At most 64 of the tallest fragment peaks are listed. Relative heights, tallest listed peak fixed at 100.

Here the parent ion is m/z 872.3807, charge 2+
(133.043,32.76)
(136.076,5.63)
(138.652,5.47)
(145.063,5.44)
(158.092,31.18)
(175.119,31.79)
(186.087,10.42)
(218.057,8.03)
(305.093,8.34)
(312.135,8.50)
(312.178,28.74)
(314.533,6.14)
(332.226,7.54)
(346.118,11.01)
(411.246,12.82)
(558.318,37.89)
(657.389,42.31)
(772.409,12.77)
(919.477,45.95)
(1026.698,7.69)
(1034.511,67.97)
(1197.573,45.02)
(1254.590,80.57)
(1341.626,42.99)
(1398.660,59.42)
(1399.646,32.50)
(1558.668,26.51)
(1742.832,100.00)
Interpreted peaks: {"175.119": "y1", "312.178": "y2", "411.246": "y3", "558.318": "y4", "657.389": "y5", "772.409": "y6", "919.477": "y7", "1034.511": "y8", "1197.573": "y9", "1254.590": "y10", "1341.626": "y11", "1398.660": "y12", "1558.668": "y13", "186.087": "b2", "346.118": "b3", "158.092": "a2", "218.057": "int(C(cam)G)", "305.093": "int(C(cam)GS)", "133.043": "C(cam) immonium", "136.076": "Y immonium"}
Assignment: NAC(cam)GSGYDFDVFVHR (confident)
Modified residues: carbamidomethylation on C3
Elemental formula: C76H106N22O24S
Precursor error: -0.1 ppm
Backbone bonds with an ion: 13 of 14
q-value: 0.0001
Source protein: NADH dehydrogenase [ubiquinone] flavoprotein 1, mitochondrial (LOC113501038, A0A7E5WCD1)
Position in protein: 197-211
Organism: Trichoplusia ni
Residues the ladder does not order: N1-A2

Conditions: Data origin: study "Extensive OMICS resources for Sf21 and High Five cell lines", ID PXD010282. Species listed for the study: Spodoptera frugiperda and Trichoplusia ni. Recorded for this sample: strain: High Five; material: cells; extract: tryptic peptides, high pH reversed-phase prefractionated; method: MaxQuant Andromeda peak list, HCD FTMS. Cleaved with trypsin. Note that fragments of known charge are reported as if singly charged.